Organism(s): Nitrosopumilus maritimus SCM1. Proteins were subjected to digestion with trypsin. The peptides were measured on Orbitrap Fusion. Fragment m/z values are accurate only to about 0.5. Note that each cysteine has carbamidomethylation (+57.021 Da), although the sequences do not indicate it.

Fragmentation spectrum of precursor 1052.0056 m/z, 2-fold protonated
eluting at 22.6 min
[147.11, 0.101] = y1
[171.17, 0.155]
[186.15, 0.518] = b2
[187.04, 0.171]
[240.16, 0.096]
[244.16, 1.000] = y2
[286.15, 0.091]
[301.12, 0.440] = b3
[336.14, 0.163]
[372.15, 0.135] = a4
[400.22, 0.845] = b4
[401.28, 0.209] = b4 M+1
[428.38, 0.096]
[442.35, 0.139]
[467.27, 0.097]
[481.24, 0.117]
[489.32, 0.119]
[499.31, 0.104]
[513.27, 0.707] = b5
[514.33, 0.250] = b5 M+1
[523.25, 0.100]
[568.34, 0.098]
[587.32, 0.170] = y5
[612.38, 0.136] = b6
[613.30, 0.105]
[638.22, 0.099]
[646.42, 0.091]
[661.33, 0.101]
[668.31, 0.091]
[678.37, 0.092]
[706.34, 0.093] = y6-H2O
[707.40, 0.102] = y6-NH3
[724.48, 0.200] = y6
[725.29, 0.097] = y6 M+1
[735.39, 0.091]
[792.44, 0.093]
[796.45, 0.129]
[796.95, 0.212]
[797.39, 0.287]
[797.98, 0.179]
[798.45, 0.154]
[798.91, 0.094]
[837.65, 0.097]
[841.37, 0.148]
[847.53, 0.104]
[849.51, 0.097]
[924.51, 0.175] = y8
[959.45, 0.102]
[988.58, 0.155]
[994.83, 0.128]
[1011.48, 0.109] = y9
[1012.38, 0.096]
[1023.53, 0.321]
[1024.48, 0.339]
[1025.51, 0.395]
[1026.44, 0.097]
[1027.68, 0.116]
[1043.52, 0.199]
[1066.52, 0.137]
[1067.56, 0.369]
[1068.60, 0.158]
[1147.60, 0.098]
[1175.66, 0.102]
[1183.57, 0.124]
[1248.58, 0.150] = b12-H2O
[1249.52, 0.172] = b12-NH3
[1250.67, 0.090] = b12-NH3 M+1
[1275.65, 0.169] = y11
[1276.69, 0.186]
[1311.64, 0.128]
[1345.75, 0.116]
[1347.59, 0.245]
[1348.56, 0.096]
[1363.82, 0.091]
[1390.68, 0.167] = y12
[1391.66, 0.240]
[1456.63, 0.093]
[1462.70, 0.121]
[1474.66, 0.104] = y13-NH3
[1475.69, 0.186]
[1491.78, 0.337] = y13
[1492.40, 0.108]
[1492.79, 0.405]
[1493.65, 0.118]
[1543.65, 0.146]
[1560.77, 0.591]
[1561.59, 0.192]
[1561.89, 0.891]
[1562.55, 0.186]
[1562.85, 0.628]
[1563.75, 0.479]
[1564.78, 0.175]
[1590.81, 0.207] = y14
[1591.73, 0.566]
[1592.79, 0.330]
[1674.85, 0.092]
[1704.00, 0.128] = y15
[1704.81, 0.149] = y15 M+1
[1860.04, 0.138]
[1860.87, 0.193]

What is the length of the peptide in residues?
Number of residues: 19.

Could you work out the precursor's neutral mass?
The expression (m/z − 1.00728) × 2 evaluates to 2101.997 Da.

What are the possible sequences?
NADVIVTDTYSSIHNNDPK 0.99

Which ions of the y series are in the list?
y1, y2, y5, y6, y8, y9, y11, y12, y13, y14 and y15.

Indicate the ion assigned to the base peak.
It is y2 at m/z 244.16: the last 2 residues (PK), charge 1+.

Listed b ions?
b2, b3, b4, b5 and b6.

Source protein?
Ornithine carbamoyltransferase (Nmar_0397, A9A594), residues 216 to 234.